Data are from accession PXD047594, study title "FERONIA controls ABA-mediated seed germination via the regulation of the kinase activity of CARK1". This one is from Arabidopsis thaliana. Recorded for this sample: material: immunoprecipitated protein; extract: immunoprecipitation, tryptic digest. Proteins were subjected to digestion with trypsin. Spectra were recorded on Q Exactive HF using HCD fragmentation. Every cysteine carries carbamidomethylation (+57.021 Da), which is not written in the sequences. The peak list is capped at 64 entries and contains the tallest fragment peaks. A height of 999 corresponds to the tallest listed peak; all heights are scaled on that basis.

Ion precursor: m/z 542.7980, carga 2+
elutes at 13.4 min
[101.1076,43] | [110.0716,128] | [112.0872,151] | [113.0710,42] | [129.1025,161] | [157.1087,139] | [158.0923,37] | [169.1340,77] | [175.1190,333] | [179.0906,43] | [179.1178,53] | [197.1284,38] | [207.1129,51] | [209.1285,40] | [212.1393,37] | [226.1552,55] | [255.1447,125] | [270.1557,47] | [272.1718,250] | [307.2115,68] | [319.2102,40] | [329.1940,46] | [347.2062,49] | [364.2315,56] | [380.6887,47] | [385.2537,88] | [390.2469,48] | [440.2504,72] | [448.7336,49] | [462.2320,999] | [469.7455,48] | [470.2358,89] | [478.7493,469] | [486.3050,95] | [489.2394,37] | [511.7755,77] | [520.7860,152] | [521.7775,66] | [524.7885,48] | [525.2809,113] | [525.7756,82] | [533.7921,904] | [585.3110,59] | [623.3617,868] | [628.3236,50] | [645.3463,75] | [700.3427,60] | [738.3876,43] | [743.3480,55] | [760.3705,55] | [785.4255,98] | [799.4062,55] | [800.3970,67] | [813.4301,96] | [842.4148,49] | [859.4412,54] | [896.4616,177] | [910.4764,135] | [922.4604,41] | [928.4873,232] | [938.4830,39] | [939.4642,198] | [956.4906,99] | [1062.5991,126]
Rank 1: KPVDHTLPR plus a sodium ion in place of a proton (+21.982 Da), site not determined - 0.90
Measured neutral mass: 1083.581 Da
What each peak is:
[101.1076,43] = a1 | [110.0716,128] = Imm-H | [112.0872,151] = Imm-R-NH3 | [113.0710,42] = n/a | [129.1025,161] = n/a | [157.1087,139] = y1-H2O | [158.0923,37] = y1-NH3 | [169.1340,77] = int(PV-CO) | [175.1190,333] = y1 | [179.0906,43] = n/a | [179.1178,53] = n/a | [197.1284,38] = int(PV) | [207.1129,51] = n/a | [209.1285,40] = b2-NH3 | [212.1393,37] = n/a | [226.1552,55] = b2 | [255.1447,125] = y2-NH3 | [270.1557,47] = n/a | [272.1718,250] = y2 | [307.2115,68] = b3-H2O | [319.2102,40] = n/a | [329.1940,46] = n/a | [347.2062,49] = n/a | [364.2315,56] = n/a | [380.6887,47] = y6++ | [385.2537,88] = y3 | [390.2469,48] = n/a | [440.2504,72] = n/a | [448.7336,49] = n/a | [462.2320,999] = b4 | [469.7455,48] = y8-H2O++ | [470.2358,89] = y8-NH3++ | [478.7493,469] = y8++ | [486.3050,95] = y4 | [489.2394,37] = n/a | [511.7755,77] = n/a | [520.7860,152] = n/a | [521.7775,66] = n/a | [524.7885,48] = n/a | [525.2809,113] = n/a | [525.7756,82] = n/a | [533.7921,904] = p-H2O++ | [585.3110,59] = n/a | [623.3617,868] = y5 | [628.3236,50] = n/a | [645.3463,75] = n/a | [700.3427,60] = b6 | [738.3876,43] = n/a | [743.3480,55] = y6-NH3 | [760.3705,55] = y6 | [785.4255,98] = a7 | [799.4062,55] = n/a | [800.3970,67] = n/a | [813.4301,96] = b7 | [842.4148,49] = y7-NH3 | [859.4412,54] = y7 | [896.4616,177] = n/a | [910.4764,135] = b8 | [922.4604,41] = n/a | [928.4873,232] = n/a | [938.4830,39] = y8-H2O | [939.4642,198] = y8-NH3 | [956.4906,99] = y8 | [1062.5991,126] = n/a